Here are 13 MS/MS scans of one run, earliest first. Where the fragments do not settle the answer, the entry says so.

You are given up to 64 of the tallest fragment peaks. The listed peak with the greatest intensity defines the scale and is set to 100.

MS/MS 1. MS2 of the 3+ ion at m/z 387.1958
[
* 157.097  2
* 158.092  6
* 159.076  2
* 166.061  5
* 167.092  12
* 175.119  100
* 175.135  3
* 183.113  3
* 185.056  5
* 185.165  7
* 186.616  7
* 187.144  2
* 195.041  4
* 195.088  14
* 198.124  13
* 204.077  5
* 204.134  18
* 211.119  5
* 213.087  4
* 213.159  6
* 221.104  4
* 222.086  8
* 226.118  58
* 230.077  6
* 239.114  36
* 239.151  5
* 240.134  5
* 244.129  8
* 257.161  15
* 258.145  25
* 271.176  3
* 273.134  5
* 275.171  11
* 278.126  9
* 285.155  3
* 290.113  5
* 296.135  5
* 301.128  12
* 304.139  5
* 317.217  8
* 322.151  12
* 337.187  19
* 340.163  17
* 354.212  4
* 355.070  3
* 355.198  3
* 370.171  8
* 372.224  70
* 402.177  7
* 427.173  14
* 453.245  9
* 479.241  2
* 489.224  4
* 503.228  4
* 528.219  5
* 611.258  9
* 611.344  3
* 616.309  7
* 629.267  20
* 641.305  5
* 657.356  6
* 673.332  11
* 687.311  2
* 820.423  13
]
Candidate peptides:
#1 TTHYGS[Formyl]LPQK (confidence 0.85)
Matched peaks:
  186.616 y3 2+
  257.161 y2-H2O
  258.145 y2-NH3
  275.171 y2
  322.151 b3-H2O
  340.163 b3
  354.212 y3-H2O
  355.198 y3-NH3
  372.224 y3
  402.177 internal THY
  479.241 y8 2+
  503.228 b4
  657.356 y6
  820.423 y7

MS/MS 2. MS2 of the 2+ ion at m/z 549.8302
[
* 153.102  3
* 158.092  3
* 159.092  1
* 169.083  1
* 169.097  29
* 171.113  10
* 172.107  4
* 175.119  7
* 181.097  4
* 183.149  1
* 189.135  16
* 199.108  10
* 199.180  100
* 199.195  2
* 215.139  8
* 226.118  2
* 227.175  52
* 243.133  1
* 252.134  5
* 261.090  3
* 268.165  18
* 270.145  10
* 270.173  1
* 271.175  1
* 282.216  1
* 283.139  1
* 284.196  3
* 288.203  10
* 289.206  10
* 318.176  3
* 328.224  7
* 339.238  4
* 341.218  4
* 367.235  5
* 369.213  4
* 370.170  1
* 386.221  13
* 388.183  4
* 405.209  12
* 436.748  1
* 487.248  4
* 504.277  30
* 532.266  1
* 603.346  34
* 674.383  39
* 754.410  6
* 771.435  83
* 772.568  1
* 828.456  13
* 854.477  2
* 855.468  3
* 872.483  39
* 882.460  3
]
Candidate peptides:
#1 LITPAVVSE[Methyl]R (confidence 0.70)
#2 LITPAVVSER[Methyl] (confidence 0.20)
Matched peaks (best match):
  158.092 y1-NH3
  169.097 internal PA
  171.113 internal AV
  175.119 y1
  181.097 internal TP-H2O
  199.108 internal TP
  199.180 a2
  215.139 internal IT
  227.175 b2
  252.134 internal TPA-H2O
  268.165 internal PAV
  270.145 internal TPA
  318.176 y2
  328.224 b3
  367.235 internal PAVV
  369.213 internal TPAV
  386.221 y7 2+
  388.183 y3-NH3
  405.209 y3
  436.748 y8 2+
  487.248 y4-NH3
  504.277 y4
  603.346 y5
  674.383 y6
  754.410 y7-NH3
  771.435 y7
  854.477 y8-H2O
  872.483 y8

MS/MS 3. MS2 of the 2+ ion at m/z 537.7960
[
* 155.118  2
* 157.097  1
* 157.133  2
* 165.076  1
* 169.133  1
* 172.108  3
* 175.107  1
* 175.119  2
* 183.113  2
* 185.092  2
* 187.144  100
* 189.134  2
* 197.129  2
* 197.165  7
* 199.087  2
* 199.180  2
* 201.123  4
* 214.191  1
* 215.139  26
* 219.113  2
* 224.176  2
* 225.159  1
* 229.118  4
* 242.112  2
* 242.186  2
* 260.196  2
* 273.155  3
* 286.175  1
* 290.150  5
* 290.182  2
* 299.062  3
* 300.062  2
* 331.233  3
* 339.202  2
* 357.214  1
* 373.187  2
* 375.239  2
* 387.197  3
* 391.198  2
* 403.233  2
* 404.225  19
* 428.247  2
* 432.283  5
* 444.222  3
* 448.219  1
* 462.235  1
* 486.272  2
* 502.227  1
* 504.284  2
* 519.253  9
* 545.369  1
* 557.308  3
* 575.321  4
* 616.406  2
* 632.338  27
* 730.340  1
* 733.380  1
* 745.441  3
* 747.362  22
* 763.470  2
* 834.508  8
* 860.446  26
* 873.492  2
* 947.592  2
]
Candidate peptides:
#1 TLLDIDNTR[Methyl] (confidence 0.90)
Matched peaks:
  172.108 y1-NH3
  187.144 a2
  189.134 y1
  197.129 b2-H2O
  201.123 internal LD-CO
  215.139 b2
  229.118 internal LD
  273.155 y2-NH3
  290.182 y2
  387.197 y3-NH3
  404.225 y3
  502.227 y4-NH3
  519.253 y4
  632.338 y5
  730.340 y6-NH3
  747.362 y6
  860.446 y7

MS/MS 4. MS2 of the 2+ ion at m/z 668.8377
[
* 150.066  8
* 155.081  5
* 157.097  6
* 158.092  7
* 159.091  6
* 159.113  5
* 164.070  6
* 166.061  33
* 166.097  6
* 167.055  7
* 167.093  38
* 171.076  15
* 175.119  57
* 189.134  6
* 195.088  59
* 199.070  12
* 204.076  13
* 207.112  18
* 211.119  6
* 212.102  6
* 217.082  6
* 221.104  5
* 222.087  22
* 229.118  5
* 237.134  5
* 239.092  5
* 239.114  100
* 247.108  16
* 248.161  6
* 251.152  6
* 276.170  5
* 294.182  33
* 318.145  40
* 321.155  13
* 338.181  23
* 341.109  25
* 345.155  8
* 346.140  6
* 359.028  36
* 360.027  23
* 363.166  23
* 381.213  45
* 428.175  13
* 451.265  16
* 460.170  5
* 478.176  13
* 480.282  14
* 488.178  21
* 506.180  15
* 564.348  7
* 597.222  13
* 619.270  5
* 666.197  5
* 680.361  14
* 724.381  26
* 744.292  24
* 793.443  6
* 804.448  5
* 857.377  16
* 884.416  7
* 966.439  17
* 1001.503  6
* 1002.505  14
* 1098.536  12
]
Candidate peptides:
#1 THS[Formyl]DQFLVSFK (confidence 0.85)
Matched peaks:
  211.119 a2
  221.104 b2-H2O
  239.114 b2
  276.170 y2-H2O
  294.182 y2
  381.213 y3
  480.282 y4
  597.222 b5
  744.292 b6
  857.377 b7
  1098.536 y9

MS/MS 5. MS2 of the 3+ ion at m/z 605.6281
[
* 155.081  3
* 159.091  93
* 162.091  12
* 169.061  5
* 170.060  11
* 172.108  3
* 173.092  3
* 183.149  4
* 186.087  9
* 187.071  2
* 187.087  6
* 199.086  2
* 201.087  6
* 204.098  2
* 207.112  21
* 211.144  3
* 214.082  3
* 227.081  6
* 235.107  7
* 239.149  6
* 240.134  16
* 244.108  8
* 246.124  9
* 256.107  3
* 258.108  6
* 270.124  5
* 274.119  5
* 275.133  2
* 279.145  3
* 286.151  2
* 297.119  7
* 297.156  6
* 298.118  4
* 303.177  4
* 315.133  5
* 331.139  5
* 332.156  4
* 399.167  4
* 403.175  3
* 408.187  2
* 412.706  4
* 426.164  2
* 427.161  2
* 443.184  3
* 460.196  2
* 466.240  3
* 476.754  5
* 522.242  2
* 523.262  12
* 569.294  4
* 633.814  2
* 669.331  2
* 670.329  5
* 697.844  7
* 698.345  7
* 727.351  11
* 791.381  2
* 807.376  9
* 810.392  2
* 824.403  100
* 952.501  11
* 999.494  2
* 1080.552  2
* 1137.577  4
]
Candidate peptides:
#1 FSWGAEGQKPGFGYGGR[Methyl] (confidence 0.90)
Matched peaks:
  155.081 internal PG
  159.091 W immonium
  169.061 internal EG-H2O
  172.108 y1-NH3
  173.092 internal AE-CO
  186.087 internal GQ
  187.071 internal EG
  201.087 internal AE
  207.112 a2
  235.107 b2
  244.108 internal WG
  246.124 internal SW-CO
  256.107 internal SW-H2O
  258.108 internal GAE
  274.119 internal SW
  286.151 y3-NH3
  303.177 y3
  331.139 internal SWG
  403.175 b3-H2O
  412.706 y8 2+
  460.196 b4-H2O
  466.240 y4
  476.754 y9 2+
  523.262 y5
  569.294 y11 2+
  633.814 y12 2+
  669.331 y13 2+
  670.329 y6
  697.844 y14 2+
  698.345 y14 2+ isotope
  727.351 y7
  807.376 y8-NH3
  824.403 y8
  952.501 y9
  1080.552 y10
  1137.577 y11

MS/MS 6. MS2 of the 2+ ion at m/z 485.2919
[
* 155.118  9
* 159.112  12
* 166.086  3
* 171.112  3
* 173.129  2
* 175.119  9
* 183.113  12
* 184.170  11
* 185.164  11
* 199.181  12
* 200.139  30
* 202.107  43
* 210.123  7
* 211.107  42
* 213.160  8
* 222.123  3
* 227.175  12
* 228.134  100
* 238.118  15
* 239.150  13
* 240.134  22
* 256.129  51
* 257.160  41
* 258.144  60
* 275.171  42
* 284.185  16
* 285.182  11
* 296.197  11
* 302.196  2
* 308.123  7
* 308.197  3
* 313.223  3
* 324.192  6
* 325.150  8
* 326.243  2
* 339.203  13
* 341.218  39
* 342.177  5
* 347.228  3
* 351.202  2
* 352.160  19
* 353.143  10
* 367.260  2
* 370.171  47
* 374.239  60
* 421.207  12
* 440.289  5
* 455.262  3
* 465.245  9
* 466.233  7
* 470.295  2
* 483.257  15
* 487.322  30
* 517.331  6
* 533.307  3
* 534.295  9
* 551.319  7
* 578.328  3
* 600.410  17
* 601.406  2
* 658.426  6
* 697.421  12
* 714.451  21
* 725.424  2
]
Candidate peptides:
#1 [Formyl]-NINLIVQK (confidence 0.60)
Matched peaks:
  185.164 internal IV-CO
  199.181 internal LI-CO
  213.160 internal IV
  227.175 internal LI
  228.134 a2
  238.118 b2-H2O
  256.129 b2
  257.160 y2-H2O
  258.144 y2-NH3
  275.171 y2
  326.243 internal LIV
  341.218 internal INL
  342.177 a3
  352.160 b3-H2O
  353.143 b3-NH3
  370.171 b3
  374.239 y3
  440.289 internal NLIV
  455.262 a4
  465.245 b4-H2O
  466.233 b4-NH3
  470.295 y4-NH3
  483.257 b4
  487.322 y4
  578.328 b5-H2O
  600.410 y5
  697.421 y6-NH3
  714.451 y6

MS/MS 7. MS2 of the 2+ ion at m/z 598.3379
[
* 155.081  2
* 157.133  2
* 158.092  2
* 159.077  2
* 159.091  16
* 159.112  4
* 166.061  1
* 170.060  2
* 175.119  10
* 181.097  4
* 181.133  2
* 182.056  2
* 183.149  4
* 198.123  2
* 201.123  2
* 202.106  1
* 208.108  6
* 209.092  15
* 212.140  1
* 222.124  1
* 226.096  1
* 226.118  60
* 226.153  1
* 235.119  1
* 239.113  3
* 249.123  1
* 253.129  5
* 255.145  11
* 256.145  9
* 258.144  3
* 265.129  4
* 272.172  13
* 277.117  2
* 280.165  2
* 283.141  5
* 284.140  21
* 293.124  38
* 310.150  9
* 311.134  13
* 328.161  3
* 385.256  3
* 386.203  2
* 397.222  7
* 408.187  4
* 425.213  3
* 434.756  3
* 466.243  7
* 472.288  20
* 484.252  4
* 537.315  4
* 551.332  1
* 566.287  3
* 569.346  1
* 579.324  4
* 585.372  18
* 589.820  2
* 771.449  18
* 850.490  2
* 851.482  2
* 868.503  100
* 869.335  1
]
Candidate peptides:
#1 [Formyl]-GNKPWISLPR (confidence 0.85)
Matched peaks:
  158.092 y1-NH3
  159.091 W immonium
  175.119 y1
  182.056 b2-H2O
  201.123 internal IS
  226.153 internal KP
  255.145 y2-NH3
  256.145 internal PW-CO
  272.172 y2
  284.140 internal PW
  310.150 b3-H2O
  311.134 b3-NH3
  328.161 b3
  385.256 y3
  397.222 a4
  408.187 b4-NH3
  425.213 b4
  434.756 y7 2+
  472.288 y4
  484.252 internal PWIS
  585.372 y5
  589.820 prec-NH3 2+
  771.449 y6
  850.490 y7-H2O
  851.482 y7-NH3
  868.503 y7

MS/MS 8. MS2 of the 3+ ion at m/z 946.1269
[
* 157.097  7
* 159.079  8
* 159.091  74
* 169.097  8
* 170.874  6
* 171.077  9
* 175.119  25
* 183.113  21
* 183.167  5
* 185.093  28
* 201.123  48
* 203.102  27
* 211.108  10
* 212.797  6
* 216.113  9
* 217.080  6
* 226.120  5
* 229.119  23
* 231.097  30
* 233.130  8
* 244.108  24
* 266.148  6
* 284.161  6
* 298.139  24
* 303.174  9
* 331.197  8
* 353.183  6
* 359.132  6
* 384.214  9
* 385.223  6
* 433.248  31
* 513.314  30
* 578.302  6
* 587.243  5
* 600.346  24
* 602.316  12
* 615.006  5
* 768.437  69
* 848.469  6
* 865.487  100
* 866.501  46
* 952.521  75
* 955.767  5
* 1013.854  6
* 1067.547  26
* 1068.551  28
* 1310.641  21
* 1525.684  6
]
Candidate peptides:
#1 EVSPYFKN[Deamidated]SAGGTSVGWDSPPASPLQR as its M+1 isotope (confidence 0.75)
#2 EVSPYFKNSAGGTSVGWDSPPASPLQR as its M+2 isotope (confidence 0.15)
Matched peaks (best match):
  157.097 internal VG
  159.091 W immonium
  169.097 internal PA
  175.119 y1
  185.093 internal SP
  201.123 a2
  211.108 b2-H2O
  216.113 internal GW-CO
  229.119 b2
  244.108 internal GW
  266.148 internal PPA
  284.161 internal VSP
  298.139 b3-H2O
  303.174 y2
  353.183 internal SPPA
  359.132 internal GWD
  433.248 y8 2+
  513.314 y4
  600.346 y5
  768.437 y7
  848.469 y8-NH3
  865.487 y8
  952.521 y9
  1067.547 y10
  1068.551 y10 isotope
  1310.641 y12

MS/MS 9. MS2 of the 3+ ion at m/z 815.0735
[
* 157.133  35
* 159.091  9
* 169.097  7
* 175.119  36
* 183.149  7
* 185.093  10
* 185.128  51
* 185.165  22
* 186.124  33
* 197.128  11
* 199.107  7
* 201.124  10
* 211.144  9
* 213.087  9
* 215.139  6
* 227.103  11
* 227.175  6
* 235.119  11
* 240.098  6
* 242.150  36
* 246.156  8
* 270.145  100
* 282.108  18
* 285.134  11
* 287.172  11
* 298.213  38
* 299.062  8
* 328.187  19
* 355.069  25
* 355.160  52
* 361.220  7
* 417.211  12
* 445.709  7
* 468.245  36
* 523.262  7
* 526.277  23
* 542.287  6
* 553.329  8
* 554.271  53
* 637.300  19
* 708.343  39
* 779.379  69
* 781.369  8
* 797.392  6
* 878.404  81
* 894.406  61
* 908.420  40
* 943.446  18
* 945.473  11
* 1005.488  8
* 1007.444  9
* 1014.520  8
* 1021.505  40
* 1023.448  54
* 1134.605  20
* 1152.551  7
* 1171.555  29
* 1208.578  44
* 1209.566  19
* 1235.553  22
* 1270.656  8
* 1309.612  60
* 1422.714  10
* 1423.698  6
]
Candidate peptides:
#1 [Formyl]-QLFHPEQLITGKEDAANNYAR (confidence 0.90)
Matched peaks:
  175.119 y1
  186.124 internal GK
  197.128 internal IT-H2O
  199.107 internal PE-CO
  215.139 internal IT
  227.103 internal PE
  227.175 internal LI
  235.119 internal HP
  242.150 a2
  246.156 y2
  270.145 b2
  285.134 internal FH
  287.172 internal TGK
  355.160 internal PEQ
  417.211 b3
  445.709 b7-H2O 2+
  468.245 internal PEQL
  523.262 y4
  526.277 a4
  554.271 b4
  637.300 y5
  708.343 y6
  779.379 y7
  894.406 y8
  908.420 b7
  945.473 y17 2+
  1005.488 y18-NH3 2+
  1021.505 b8
  1023.448 y9
  1309.612 y12

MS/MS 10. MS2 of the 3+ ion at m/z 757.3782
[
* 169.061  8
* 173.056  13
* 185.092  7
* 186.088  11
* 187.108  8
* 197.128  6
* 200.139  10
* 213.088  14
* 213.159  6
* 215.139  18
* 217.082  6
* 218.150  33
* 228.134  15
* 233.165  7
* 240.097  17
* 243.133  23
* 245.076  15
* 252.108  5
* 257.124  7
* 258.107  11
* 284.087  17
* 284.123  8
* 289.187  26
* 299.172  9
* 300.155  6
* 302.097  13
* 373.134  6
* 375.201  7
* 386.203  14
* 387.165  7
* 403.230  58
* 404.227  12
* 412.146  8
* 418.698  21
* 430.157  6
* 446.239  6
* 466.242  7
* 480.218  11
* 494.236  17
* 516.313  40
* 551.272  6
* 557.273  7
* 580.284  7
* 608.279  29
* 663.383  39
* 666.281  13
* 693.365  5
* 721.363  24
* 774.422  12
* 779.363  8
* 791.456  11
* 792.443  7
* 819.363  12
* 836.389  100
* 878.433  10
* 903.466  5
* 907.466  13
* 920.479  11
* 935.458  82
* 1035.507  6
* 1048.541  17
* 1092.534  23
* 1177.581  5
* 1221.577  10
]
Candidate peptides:
#1 [Carbamidomethyl]-LGEHNIDVLEGGEQFIDAEK (confidence 0.25)
#2 LGEH[Carbamidomethyl]NIDVLEGGEQFIDAEK (confidence 0.10)
Matched peaks (best match):
  200.139 a2
  228.134 b2
  300.155 internal LEG
  373.134 internal EGGE
  418.698 b7 2+
  466.242 a4
  480.218 internal HNID
  494.236 b4
  580.284 a5
  608.279 b5
  693.365 a6
  721.363 b6
  819.363 b7-NH3
  836.389 b7
  907.466 a8
  935.458 b8
  1048.541 b9
  1177.581 b10

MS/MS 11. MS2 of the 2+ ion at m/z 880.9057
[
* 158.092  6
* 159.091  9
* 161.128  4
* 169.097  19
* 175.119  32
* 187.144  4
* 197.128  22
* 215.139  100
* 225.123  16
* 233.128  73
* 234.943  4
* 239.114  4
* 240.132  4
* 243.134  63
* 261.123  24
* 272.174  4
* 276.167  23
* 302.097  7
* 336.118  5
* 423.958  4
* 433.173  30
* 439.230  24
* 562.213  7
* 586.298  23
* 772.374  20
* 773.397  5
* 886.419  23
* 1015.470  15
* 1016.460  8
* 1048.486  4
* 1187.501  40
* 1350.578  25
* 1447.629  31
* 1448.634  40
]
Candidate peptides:
#1 ELAPYD[Carbamidomethyl]ENWFYTR (confidence 0.75)
Matched peaks:
  158.092 y1-NH3
  159.091 W immonium
  169.097 internal AP
  175.119 y1
  215.139 a2
  225.123 b2-H2O
  233.128 internal PY-CO
  243.134 b2
  261.123 internal PY
  276.167 y2
  302.097 internal D[Carbamidomethyl]E
  336.118 internal YD[Carbamidomethyl]
  433.173 internal PYD[Carbamidomethyl]
  439.230 y3
  562.213 internal PYD[Carbamidomethyl]E
  586.298 y4
  772.374 y5
  886.419 y6
  1015.470 y7
  1187.501 y8
  1350.578 y9
  1447.629 y10
  1448.634 y10 isotope

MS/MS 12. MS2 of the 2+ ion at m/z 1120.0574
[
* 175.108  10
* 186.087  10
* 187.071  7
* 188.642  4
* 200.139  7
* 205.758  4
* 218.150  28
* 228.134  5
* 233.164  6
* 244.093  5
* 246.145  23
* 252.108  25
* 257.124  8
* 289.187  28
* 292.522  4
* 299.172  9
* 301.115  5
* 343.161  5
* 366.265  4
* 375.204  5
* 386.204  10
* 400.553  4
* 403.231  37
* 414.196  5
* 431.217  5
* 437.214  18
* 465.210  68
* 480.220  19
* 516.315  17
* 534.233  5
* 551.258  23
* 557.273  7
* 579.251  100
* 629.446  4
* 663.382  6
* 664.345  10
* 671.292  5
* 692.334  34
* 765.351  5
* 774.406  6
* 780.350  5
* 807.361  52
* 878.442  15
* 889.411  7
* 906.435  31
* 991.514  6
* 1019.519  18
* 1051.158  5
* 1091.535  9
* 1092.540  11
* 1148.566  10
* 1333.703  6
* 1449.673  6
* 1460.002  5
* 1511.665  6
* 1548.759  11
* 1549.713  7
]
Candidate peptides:
#1 [Formyl]-LGEHNIDVLEGNEQFINAAK (confidence 0.70)
Matched peaks:
  186.087 internal NA
  187.071 internal GE
  200.139 y2-H2O
  218.150 y2
  228.134 internal NI
  244.093 internal NE
  252.108 internal HN
  257.124 internal NAA
  289.187 y3
  299.172 internal INA
  301.115 internal EGN
  343.161 internal NID
  375.204 internal FIN
  386.204 y4-NH3
  403.231 y4
  414.196 internal LEGN
  437.214 a4
  465.210 b4
  480.220 internal HNID
  516.315 y5
  551.258 a5
  579.251 b5
  663.382 y6
  664.345 a6
  692.334 b6
  774.406 y7-NH3
  780.350 b14-NH3 2+
  807.361 b7
  878.442 a8
  889.411 b8-NH3
  906.435 b8
  991.514 a9
  1019.519 b9
  1091.535 y10
  1092.540 y10 isotope
  1148.566 b10

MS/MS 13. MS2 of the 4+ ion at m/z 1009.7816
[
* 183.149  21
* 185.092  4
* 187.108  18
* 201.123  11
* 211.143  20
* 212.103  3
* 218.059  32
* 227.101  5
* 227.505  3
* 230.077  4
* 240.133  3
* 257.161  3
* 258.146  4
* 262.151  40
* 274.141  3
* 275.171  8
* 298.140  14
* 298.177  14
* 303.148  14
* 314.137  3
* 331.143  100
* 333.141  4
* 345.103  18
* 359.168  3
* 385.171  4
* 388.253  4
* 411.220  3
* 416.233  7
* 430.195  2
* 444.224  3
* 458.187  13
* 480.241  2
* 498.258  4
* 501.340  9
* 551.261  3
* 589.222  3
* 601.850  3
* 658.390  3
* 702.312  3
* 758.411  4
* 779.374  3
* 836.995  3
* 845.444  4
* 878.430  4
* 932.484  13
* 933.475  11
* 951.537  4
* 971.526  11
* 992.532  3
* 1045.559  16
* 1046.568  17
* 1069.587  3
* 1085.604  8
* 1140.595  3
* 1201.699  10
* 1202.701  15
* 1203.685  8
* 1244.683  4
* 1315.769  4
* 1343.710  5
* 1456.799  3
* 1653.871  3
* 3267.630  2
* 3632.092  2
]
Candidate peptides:
#1 C[Carbamidomethyl]GLLPISPEALSLGDVAYHDYHGILVDEEEKILIQK as its M+1 isotope (confidence 0.60)
Matched peaks:
  218.059 b2
  257.161 y2-H2O
  258.146 y2-NH3
  275.171 y2
  298.140 internal PEA
  298.177 internal PIS
  303.148 a3
  331.143 b3
  385.171 internal SPEA
  388.253 y3
  411.220 internal PEAL
  416.233 a4
  444.224 b4
  498.258 internal PEALS
  501.340 y4
  1244.683 y10
  1456.799 y12

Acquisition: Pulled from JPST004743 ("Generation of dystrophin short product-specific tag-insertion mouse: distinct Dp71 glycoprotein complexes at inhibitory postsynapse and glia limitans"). Organism of origin: Mus musculus. Digestion was done with trypsin. Peptides were fragmented with HCD and the spectra were recorded on Q Exactive.